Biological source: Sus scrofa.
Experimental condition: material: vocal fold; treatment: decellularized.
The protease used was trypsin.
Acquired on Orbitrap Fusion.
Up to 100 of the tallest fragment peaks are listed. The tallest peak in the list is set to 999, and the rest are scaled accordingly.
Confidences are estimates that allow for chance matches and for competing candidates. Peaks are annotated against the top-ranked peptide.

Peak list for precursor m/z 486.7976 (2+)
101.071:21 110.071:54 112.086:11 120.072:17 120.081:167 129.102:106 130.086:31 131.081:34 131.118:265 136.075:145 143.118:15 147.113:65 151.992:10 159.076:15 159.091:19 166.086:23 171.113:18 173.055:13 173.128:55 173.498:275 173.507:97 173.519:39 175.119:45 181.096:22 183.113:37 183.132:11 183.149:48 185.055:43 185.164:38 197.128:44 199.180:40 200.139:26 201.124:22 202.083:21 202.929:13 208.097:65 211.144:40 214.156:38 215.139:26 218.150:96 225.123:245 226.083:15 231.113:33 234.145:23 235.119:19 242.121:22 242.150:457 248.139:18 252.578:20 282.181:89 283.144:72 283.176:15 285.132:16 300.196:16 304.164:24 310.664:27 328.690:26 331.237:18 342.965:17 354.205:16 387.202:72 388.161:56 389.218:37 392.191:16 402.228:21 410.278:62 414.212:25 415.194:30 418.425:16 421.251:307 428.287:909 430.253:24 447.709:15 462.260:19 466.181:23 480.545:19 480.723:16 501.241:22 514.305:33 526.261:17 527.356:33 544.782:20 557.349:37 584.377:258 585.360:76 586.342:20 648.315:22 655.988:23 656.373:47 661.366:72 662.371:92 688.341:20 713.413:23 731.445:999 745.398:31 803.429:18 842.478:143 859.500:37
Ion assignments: 147.113 (y1 +K), 218.150 (y2 +A), 331.237 (y3 +L), 428.287 (y4 +P), 527.356 (y5 +V), 584.377 (y6 +G), 731.445 (y7 +F), 859.500 (y8 +Q), 430.253 (y8++), 242.150 (b2 +IQ), 389.218 (b3 +F), 129.102 (y1-H2O), 130.086 (y1-NH3), 200.139 (y2-H2O), 201.124 (y2-NH3), 410.278 (y4-H2O), 842.478 (y8-NH3), 225.123 (b2-NH3), 214.156 (a2), 183.149 (internal-PL-CO), 197.128 (internal-VP), 211.144 (internal-PL), 282.181 (internal-PLA), 304.164 (internal-FGV), 101.071 (imm Q), 120.081 (imm F)
Sequence: IQFGVPLAK - confident, 99%
Molecular formula: C47H77N11O11
Calculated monoisotopic mass: 971.5804 Da
Precursor mass error: +0.3 ppm
Matched intensity: 57%
Backbone bonds with an ion: 8 of 8
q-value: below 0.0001
Measured neutral mass: 971.581 Da
Order not fixed by the main ion series: none